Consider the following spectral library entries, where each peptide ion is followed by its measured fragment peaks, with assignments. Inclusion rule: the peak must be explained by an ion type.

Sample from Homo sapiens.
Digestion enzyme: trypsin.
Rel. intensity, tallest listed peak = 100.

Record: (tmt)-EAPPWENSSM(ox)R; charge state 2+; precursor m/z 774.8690
158.093 10 y1-17
175.119 25 y1
230.171 41 intact tag
258.156 6 y2-64
331.219 42 a1
359.213 100 b1
402.256 27 a2
430.249 89 b2
527.299 10 b3
546.259 21 y5-64
742.870 36 prec-64^2
810.425 19 b5
958.436 25 y8-64
1055.493 53 y9-64
1126.528 36 y10-64
1227.570 8 b9
Confidence in the match: 0.98

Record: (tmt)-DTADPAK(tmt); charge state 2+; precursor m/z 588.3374
230.170 34 intact tag
345.197 22 b1
376.276 26 y1
418.250 6 a2
446.245 11 b2
447.313 6 y2
489.288 5 a3
517.282 9 b3
526.357 3 y3-18
544.366 100 y3
579.332 1 prec-18^2
614.297 3 b4-18
632.309 91 b4
641.381 1 y4-18
659.392 5 y4
729.365 2 b5
730.428 3 y5
772.405 2 a6
800.401 4 b6
831.477 5 y6
Confidence in the match: 0.99

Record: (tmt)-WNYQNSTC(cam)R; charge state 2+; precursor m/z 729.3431
101.071 4 imm Q
112.087 6 imm R-17
133.043 13 imm C(cam)
136.075 19 imm Y
158.093 11 y1-17
175.119 40 y1
230.170 100 intact tag
262.086 10 TC(cam) internal
292.127 3 YQ internal
318.124 19 y2-17
335.150 11 y2
388.255 17 a1
406.172 3 NYQ internal
416.250 24 b1
419.170 6 y3-17
523.227 6 y4
530.291 47 b2
620.243 6 y5-17
637.272 4 y5
665.359 13 a3
693.354 21 b3
793.423 9 a4
821.416 27 b4
928.394 16 y7
935.453 14 b5
994.486 4 a6
1022.488 3 b6
1025.410 5 y8-17
1042.443 25 y8
1283.563 5 b8
Confidence in the match: 0.99

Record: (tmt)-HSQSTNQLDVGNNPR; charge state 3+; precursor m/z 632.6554
101.071 27 imm Q
175.119 6 y1
198.087 8 SQ-18 internal
216.098 5 SQ internal
230.170 38 intact tag
243.109 13 NQ internal
255.146 44 y2-17
272.171 37 y2
291.663 12 b3^2
303.129 4 SQS internal
326.175 6 b4-18^2
339.234 12 a1
367.229 58 b1
369.188 6 y3-17
376.698 4 b5-18^2
386.217 3 y3
436.246 5 b2-18
454.260 31 b2
500.260 6 y4
540.251 4 y5-17
554.326 7 a3
557.280 71 y5
564.312 5 b3-18
582.322 52 b3
639.324 6 y6-17
641.354 5 a4
651.340 7 b4-18
656.347 98 y6
669.350 24 b4
742.405 6 a5
752.393 20 b5-18
770.400 13 b5
771.375 100 y7
884.453 62 b6
995.486 12 b7-17
1012.501 7 b7
Confidence in the match: 0.99